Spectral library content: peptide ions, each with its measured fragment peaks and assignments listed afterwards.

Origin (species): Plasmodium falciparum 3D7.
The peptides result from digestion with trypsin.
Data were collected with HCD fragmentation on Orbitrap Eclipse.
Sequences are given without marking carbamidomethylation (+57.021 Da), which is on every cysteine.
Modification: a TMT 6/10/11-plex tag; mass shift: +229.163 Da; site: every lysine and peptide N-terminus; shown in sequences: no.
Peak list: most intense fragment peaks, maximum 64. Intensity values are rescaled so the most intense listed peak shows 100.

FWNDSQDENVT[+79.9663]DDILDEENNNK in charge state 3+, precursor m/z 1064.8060
110.071[6]
136.076[4]
173.149[6]
176.160[4]
181.061[5]
181.577[8]
181.584[13]
185.056[3]
186.153[5]
188.159[6]
199.071[5]
201.123[4] int DI-CO
213.087[4]
217.082[5] int DE-CO
226.082[4]
227.066[4] int DE-H2O
229.118[5] int DI
230.170[100] tag ion
244.093[5] int QD
245.077[7] int DE
248.181[5]
296.088[4]
313.244[7]
314.098[16]
328.114[3]
330.270[4]
342.093[4]
344.213[4]
349.244[8] a1
376.276[33] y1
377.239[24] b1
399.188[4]
413.167[9]
473.292[5] y2-NH3
490.319[15] y2
505.318[4]
510.183[4]
563.318[12] b2
604.362[9] y3
677.361[10] b3
701.377[3] y4-NH3
718.405[12] y4
792.388[30] b4
830.426[4] y5-NH3
847.447[6] y5
879.421[11] b5
881.370[3]
958.478[3] y6-H2O
959.474[4] y6-H2O iso1
976.490[7] y6
979.482[5] a6
1007.478[7] b6
1008.480[8] b6 iso1
1074.493[5] y7-NH3
1091.516[10] y7
1122.504[16] b7
1123.507[19] b7 iso1
1188.576[4]
1204.600[8] y8
1224.553[4]
1251.547[10] b8
1252.551[12] b8 iso1
1365.589[8] b9
1366.591[10] b9 iso1
P(correct): 99%

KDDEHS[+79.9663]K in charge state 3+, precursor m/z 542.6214
110.071[12] imm H
155.126[5]
156.123[5]
173.149[8]
175.156[5]
176.160[6]
181.584[5]
186.153[4]
230.170[76] tag ion
280.220[4]
292.180[10]
315.739[4]
351.731[17] b2++
373.253[7]
376.276[30] y1
393.209[5]
409.245[49] b3++
445.297[40] y2-H3PO4
459.769[7]
463.308[22]
473.293[7]
473.766[9] b4++
477.612[12]
483.615[10]
485.307[5]
494.313[19]
503.318[18]
503.960[5]
504.294[8]
509.963[53] precursor-H3PO4+++
510.298[100]
515.967[18]
516.301[37]
528.298[8]
528.800[8]
576.807[5] b6-H3PO4++
582.356[11] y3-H3PO4
585.814[5]
586.314[6]
645.413[4]
650.362[4]
660.358[4]
662.366[6]
663.365[7]
677.369[8]
685.378[7]
685.879[24]
686.379[32]
686.882[34]
687.383[41]
693.389[5]
694.388[5]
694.885[6]
695.386[7]
695.887[9]
696.389[11]
711.399[11] y4-H3PO4
817.483[12] b3
826.425[5] y5-H3PO4
1201.617[4]
1213.624[5]
1214.626[6]
1217.641[6]
1218.645[7]
P(correct): 99%

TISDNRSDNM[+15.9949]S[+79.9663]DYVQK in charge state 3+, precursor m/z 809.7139
110.071[14]
136.076[7] imm Y
173.150[8]
175.156[5]
176.160[7]
181.577[3]
181.584[6]
186.153[6]
188.160[9]
230.170[100] tag ion
248.181[8]
273.212[3]
287.192[4]
303.223[8] a1
313.244[3]
331.218[18] b1
344.213[3]
345.197[3]
376.276[40] y1
416.307[5] a2
431.216[16]
444.302[11] b2
456.183[3]
457.279[4]
458.756[3] b6++
473.210[6] int SDNR
487.308[8] y2-NH3
504.335[23] y2
523.793[4]
531.334[6] b3
559.259[3]
559.786[20] b8++
564.356[4]
602.810[8]
603.311[9]
603.403[12] y3
616.807[4] b9++
628.350[4] b4-H2O
646.361[37] b4
692.837[3]
750.052[4]
750.350[12]
752.930[3]
755.722[8]
756.056[19]
759.354[4]
759.857[4]
760.405[4] b5
760.944[4]
761.725[4]
762.059[9]
766.466[19] y4
769.949[5]
854.338[3]
881.491[5] y5
899.478[3] b6-NH3
950.513[4] y6-H3PO4
961.438[3]
963.447[3]
1054.515[4]
1055.016[8]
1101.539[4] b8-NH3
1118.562[4] b8
1147.594[3]
P(correct): 99%

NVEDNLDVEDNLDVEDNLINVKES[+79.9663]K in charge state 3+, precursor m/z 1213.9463
110.071[4]
136.076[4]
173.149[5]
175.156[4]
176.159[7]
181.578[5]
181.585[4]
186.153[5]
187.107[8] int DV-CO
188.159[11]
200.139[4] int NL-CO
201.123[5] int VE-CO
215.103[6] int DV
227.066[5] int ED-H2O
228.134[9] int NL
229.118[8] int VE
230.077[11] int DN
230.170[100] tag ion
245.077[4] int ED
247.197[4]
248.181[4]
273.212[4]
298.139[4]
313.244[5]
316.218[11] a1
326.135[3] int VED-H2O
341.109[11] int EDN-H2O
343.161[8] int DNL
344.145[6] int VED
344.213[41] b1
345.197[4]
359.119[7] int EDN
376.276[17] y1
409.172[3]
415.286[17] a2
441.161[5]
443.281[22] b2
445.297[7] y2-H3PO4
458.188[6] int VEDN
472.203[3] int EDNL
544.329[5] a3
556.329[4]
572.324[21] b3
572.858[4] y6-H3PO4++
574.339[11] y3-H3PO4
686.298[4]
687.350[47] b4
773.398[4] a5
774.471[4]
784.367[4] b5-NH3
801.393[36] b5
886.483[6] a6
914.476[14] b6
931.596[11] y4-H3PO4
1012.480[8] b7-NH3
1029.503[53] b7
1030.665[5] y5-H3PO4
1128.571[11] b8
1144.706[10] y6-H3PO4
1162.717[3]
1257.615[4] b9
1257.790[4] y7-H3PO4
1258.614[4] b9 iso1
1372.640[6] b10
P(correct): 99%